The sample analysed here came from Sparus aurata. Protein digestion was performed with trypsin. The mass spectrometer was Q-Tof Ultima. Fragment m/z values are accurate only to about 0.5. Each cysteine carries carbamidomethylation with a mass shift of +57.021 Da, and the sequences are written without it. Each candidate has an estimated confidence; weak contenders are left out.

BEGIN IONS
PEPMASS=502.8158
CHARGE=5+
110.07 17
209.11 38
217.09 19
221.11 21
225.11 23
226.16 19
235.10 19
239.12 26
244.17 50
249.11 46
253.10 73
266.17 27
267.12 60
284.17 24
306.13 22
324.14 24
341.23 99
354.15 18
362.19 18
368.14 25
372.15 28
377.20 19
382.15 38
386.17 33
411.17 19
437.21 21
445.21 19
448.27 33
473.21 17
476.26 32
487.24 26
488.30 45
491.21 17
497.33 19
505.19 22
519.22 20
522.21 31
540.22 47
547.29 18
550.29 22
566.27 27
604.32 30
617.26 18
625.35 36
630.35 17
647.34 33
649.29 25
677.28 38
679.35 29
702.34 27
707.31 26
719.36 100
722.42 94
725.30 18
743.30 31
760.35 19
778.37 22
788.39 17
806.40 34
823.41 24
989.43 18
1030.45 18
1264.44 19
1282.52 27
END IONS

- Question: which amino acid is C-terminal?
  Lysine, K.

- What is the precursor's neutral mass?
  M = (m/z − 1.00728) × 5 = 2509.043 Da.

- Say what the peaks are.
  284.17 = y2 +HK | 550.29 = y4 +HE | 209.11 = b2 +HA | 324.14 = b3 +D | 411.17 = b4 +S | 540.22 = b5 +E | 677.28 = b6 +H | 1030.45 = b9 +THD | 1282.52 = b11 +HD | 743.30 = b19^3 | 266.17 = y2-H2O | 306.13 = b3-H2O | 522.21 = b5-H2O | 1264.44 = b11-H2O | 649.29 = a6 | 760.35 = b7-H2O or y6-H2O | 778.37 = y6 or b7 | 110.07 = H immonium

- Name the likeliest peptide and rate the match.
  * HADSEHTHDHDHELALDHEHK (0.99)

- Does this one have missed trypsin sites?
  None.

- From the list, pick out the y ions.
  y2 and y4.

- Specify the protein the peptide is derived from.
  Fetuin B (LOC115591718, A0A671VS13), residues 462 to 482.